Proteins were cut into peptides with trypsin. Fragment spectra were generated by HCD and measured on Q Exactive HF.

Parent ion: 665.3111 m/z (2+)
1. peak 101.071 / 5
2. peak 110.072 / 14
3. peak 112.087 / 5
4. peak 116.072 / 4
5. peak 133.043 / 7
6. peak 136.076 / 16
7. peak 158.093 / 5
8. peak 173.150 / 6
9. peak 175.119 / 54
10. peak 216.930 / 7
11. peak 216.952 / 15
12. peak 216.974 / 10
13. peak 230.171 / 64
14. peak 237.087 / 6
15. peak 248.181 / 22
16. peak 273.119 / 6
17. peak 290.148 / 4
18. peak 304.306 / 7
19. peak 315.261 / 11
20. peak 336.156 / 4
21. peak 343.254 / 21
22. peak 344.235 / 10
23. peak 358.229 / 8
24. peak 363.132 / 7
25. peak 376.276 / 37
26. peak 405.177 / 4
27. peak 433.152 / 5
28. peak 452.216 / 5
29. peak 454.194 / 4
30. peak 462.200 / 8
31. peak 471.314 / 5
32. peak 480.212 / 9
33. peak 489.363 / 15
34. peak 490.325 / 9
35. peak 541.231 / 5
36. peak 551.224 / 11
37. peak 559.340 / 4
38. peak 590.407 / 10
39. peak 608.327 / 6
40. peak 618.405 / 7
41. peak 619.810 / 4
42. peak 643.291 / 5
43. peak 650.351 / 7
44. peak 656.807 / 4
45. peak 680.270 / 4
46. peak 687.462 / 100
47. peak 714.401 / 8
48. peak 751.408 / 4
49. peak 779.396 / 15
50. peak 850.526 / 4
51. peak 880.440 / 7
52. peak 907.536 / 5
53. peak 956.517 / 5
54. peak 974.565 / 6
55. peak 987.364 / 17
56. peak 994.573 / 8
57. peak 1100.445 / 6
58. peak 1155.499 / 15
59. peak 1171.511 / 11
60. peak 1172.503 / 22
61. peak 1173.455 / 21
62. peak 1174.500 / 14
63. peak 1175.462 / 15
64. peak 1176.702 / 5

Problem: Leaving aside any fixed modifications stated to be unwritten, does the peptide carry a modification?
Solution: Yes, it carries a TMT 6/10/11-plex tag on the N-terminus, carbamidomethylation on C3 and carbamidomethylation on C6.

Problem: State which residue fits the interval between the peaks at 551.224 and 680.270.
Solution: A gap of 129.046 fits glutamate (E), residue mass 129.043.

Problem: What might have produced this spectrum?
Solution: [+229.1629]-LFC[+57.0215]ETC[+57.0215]DR [almost certain]

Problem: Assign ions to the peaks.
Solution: {"230.171": "tag ion", "175.119": "y1", "343.254": "b1", "987.364": "y7", "779.396": "b4", "1155.499": "b7", "315.261": "a1", "551.224": "y4", "490.325": "b2", "880.440": "b5", "133.043": "immonium C(cam)", "650.351": "b3", "273.119": "y2-NH3", "112.087": "immonium R-NH3", "158.093": "y1-NH3", "433.152": "y3-NH3", "680.270": "y5", "290.148": "y2"}

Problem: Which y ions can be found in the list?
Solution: y1, y2, y4, y5 and y7.